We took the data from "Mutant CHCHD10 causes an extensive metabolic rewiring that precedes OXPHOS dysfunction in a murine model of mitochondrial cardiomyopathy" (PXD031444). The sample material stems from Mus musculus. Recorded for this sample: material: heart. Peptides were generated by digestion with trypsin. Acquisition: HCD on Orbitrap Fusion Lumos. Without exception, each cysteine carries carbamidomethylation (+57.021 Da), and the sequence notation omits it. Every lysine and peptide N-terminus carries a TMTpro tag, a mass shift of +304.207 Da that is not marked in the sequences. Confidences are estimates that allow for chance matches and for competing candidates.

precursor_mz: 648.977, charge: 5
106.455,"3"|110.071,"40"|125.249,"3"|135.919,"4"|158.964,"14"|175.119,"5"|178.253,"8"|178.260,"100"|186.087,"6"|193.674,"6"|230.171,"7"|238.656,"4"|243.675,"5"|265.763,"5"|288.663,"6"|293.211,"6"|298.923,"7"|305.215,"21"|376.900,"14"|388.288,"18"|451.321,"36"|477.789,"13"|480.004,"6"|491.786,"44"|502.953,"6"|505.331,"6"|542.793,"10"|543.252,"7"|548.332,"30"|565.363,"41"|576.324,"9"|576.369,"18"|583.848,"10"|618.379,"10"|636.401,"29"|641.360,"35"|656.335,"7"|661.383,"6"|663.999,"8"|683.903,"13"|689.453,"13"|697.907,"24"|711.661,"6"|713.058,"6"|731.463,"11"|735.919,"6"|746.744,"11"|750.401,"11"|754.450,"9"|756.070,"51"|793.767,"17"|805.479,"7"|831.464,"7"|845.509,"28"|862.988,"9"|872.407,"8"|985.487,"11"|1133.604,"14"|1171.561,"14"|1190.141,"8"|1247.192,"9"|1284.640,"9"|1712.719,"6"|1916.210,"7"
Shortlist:
  AEIINHLADLLTDQREEILLANK, firm, 99%
Modified residues: only the fixed ones
Molecular formula: C131[13C]14H244N34[15N]4O44
Matched intensity: 53%
Bond coverage: 16 of 22
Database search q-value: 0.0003
Protein: Delta-1-pyrroline-5-carboxylate synthase (Aldh18a1, Q9Z110)
Protein's organism: Mus musculus
Measured neutral mass: 3239.849 Da
Residues whose order the peaks leave open: A1-I3, T12-E16
Peak assignments: 110.071 [imm. H], 186.087 [AN internal], 305.215 [cleaved tag], 451.321 [y1], 491.786 [b6(2+)], 543.252 [QREE internal], 548.332 [b7(2+)], 565.363 [y2], 583.848 [b8(2+)], 618.379 [b3], 636.401 [y3], 641.360 [b9(2+)], 697.907 [b10(2+)], 713.058 [b16(3+)], 731.463 [b4], 754.450 [b11(2+)], 756.070 [b17(3+)], 793.767 [b18(3+)], 831.464 [b19(3+)], 845.509 [b5], 1133.604 [b17(2+)], 1190.141 [b18(2+)], 1247.192 [y19-NH3(2+)]